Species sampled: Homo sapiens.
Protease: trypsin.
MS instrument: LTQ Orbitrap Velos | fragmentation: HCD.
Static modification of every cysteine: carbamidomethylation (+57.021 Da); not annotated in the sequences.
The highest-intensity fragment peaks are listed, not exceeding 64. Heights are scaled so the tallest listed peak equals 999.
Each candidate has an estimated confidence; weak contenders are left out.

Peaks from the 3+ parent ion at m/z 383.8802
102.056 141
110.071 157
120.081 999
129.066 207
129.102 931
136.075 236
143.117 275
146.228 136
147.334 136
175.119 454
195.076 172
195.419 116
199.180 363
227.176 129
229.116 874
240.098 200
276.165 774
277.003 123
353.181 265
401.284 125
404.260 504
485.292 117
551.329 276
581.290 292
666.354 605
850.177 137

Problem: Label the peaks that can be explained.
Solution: 175.119 y1 +R, 276.165 y2 +T, 404.260 y3 +K, 551.329 y4 +F, 666.354 y5 +D, 240.098 b2-H2O, 353.181 b3-H2O, 581.290 b5-H2O, 199.180 int(LI-CO), 227.176 int(LI), 229.116 int(ID), 102.056 immonium E, 120.081 immonium F

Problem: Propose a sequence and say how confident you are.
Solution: QELIDFKTR (near certain, 99%)